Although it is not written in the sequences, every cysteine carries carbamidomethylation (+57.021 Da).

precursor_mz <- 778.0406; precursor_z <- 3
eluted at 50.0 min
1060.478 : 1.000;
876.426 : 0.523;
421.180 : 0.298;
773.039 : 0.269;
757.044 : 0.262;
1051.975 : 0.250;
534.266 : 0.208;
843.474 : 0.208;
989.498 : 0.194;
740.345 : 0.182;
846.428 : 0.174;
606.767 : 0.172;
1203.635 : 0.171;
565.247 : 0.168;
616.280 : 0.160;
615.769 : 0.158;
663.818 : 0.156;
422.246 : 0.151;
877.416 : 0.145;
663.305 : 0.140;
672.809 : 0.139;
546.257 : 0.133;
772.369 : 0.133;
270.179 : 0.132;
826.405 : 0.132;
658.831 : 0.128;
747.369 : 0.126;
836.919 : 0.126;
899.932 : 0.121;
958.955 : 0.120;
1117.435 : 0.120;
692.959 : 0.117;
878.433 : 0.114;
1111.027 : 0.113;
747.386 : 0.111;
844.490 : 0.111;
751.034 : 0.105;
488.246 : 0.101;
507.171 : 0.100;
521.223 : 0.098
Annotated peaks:
y3 +MDR 421.180
y4 +L 534.266
y6 +NV 747.386
y7 +E 876.426
y8 +I 989.498
y10 +TL 1203.635
y15²⁺ 836.919
y19²⁺ 1060.478
y20³⁺ +V 740.345
b3 +LVG 270.179
b5 +M[Oxidation]E 546.257
b11²⁺ 565.247
b12²⁺ +T 615.769
b17²⁺ 899.932
y19-NH3²⁺ 1051.975
b10-NH3²⁺ 521.223
b12-H2O²⁺ 606.767
b13-H2O²⁺ 663.305
precursor-NH3³⁺ 772.369
Candidate peptides: {"LVGM[Oxidation]ENSSSHATLIENVLMDR": 0.99}
Mods: oxidation on M4
Molecular formula: C96H162N28O35S2
Mass error: -8.5 ppm
Cleavages seen: 12 of 20
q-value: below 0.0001
Neutral mass: 2331.100 Da
Residues whose order the peaks leave open: M4-E5, S7-A11, N16-V17, M19-R21

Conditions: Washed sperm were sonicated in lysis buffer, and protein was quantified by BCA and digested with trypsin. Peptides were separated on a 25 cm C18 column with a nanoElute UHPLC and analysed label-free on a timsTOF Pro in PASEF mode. Recorded for this sample: organism: Macaca fascicularis; material: sperm. The digesting enzyme was trypsin. The instrument was timsTOF Pro.